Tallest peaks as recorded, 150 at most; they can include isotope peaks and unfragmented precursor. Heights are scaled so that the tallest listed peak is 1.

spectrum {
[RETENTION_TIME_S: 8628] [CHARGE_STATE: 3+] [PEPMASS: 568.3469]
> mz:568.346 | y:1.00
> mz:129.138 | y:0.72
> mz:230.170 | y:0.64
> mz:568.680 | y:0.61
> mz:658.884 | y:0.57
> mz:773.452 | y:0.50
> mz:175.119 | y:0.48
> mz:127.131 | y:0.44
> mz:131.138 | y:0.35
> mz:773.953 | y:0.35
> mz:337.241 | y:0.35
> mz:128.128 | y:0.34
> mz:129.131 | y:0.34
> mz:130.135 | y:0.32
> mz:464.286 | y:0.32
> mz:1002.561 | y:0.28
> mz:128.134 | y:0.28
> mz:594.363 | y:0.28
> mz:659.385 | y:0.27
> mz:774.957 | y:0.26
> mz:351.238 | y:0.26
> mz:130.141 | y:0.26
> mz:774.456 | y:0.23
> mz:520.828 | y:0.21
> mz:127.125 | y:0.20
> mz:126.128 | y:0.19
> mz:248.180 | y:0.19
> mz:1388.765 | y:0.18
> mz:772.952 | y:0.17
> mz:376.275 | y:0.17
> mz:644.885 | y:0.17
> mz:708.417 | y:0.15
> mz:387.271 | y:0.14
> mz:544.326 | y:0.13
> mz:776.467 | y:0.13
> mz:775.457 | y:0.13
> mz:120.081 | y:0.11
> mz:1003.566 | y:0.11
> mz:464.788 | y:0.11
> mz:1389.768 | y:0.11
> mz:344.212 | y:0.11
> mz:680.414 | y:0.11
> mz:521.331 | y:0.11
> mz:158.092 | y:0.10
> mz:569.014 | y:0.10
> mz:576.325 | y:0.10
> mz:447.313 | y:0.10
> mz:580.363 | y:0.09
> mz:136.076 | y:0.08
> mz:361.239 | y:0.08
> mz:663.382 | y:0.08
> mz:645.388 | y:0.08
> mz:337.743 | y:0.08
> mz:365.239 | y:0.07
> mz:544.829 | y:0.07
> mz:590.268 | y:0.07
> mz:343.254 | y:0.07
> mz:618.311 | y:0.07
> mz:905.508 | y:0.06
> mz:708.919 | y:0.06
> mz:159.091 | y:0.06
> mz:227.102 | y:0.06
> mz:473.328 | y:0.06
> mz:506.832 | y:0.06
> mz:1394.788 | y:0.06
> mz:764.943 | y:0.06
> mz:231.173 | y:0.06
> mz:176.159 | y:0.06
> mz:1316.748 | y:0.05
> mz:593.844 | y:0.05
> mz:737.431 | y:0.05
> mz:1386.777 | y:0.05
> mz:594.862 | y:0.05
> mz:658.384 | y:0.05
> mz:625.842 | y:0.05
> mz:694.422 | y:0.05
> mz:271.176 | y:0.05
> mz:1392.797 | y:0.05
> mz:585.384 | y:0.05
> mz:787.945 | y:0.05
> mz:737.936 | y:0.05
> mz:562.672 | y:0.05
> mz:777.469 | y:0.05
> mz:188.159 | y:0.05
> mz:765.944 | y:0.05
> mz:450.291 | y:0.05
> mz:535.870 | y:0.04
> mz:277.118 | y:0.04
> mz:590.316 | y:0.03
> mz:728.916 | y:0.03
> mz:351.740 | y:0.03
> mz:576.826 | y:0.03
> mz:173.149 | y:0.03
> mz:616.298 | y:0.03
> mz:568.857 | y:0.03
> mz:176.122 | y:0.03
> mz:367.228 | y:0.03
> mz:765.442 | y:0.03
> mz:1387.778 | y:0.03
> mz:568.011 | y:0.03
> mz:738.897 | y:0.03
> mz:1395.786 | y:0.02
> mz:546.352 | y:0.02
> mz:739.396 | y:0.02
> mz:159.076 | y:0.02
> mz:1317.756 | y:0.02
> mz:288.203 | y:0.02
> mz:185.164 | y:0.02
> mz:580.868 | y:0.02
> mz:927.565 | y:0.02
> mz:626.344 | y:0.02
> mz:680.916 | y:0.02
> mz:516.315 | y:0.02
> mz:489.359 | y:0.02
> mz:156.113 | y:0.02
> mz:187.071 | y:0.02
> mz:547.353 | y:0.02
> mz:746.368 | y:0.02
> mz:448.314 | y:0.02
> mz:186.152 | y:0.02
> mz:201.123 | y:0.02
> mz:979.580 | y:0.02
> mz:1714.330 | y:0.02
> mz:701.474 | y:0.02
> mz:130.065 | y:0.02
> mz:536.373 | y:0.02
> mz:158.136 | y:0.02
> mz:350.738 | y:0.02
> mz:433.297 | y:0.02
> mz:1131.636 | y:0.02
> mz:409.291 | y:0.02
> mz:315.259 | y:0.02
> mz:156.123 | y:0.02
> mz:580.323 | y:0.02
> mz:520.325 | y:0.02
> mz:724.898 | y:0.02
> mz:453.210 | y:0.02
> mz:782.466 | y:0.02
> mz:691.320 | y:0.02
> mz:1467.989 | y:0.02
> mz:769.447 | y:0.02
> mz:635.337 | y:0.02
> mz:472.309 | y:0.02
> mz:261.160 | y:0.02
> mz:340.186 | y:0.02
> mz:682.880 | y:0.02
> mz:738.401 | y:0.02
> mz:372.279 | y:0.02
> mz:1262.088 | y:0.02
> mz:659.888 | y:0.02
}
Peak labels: 175.119 y1 +R | 288.203 y2 +I | 387.271 y3 +V | 516.315 y4 +E | 663.382 y5 +F | 776.467 y6 +I | 905.508 y7 +E | 1002.561 y8 +P | 680.414 y9^2 +K(+229.16) | 344.212 b1 +(+229.16)-N | 701.474 b2 +K(+229.16) | 351.238 b2^2 | 927.565 b4 +PE | 464.286 b4^2 | 520.828 b5^2 +I | 594.363 b6^2 +F | 1316.748 b7 +E | 658.884 b7^2 | 708.417 b8^2 +V | 158.092 y1-17 | 271.176 y2-17 | 562.672 prec-17^3 | 568.346 prec^3 | 227.102 int PE | 261.160 int IF | 277.118 int FE | 340.186 int PEI | 616.298 int PEIFE | 120.081 immonium F | 230.170 intact tag | 126.128 tag reporter | 127.125 tag reporter | 127.131 tag reporter | 128.128 tag reporter | 128.134 tag reporter | 129.131 tag reporter | 129.138 tag reporter | 130.135 tag reporter | 130.141 tag reporter | 131.138 tag reporter | 176.122 y1 13C | 231.173 intact tag 13C | 351.740 b2^2 13C | 464.788 b4^2 13C | 521.331 b5^2 13C | 568.680 prec^3 13C | 569.014 prec^3 13C2 | 594.862 b6^2 13C | 659.385 b7^2 13C | 659.888 b7^2 13C2 | 680.916 y9^2 13C | 708.919 b8^2 13C | 777.469 y6 13C | 1003.566 y8 13C | 1317.756 b7 13C
Ranking:
1. (+229.16)-NK(+229.16)PEIFEVIR (secure)
Modified residues: a TMT 6/10/11-plex tag on the N-terminus and a TMT 6/10/11-plex tag on K2
Molecular formula: C73[13C]8H133N17[15N]2O20
Mass error: +0.3 ppm
Explained intensity: 64%
Cleavages seen: 9 of 9
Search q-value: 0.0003
Neutral mass: 1702.019 Da

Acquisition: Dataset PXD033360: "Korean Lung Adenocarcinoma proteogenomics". Sampled organism(s): Homo sapiens. Sample details: material: lung tissue; clinical group: never-smoker lung adenocarcinoma without EGFR or ALK alteration; extract: tryptic peptides, high-pH reversed-phase fraction, global proteome; fraction: 11. The enzyme used for digestion was trypsin. For these measurements the instrument was Q Exactive and fragmentation was done by HCD.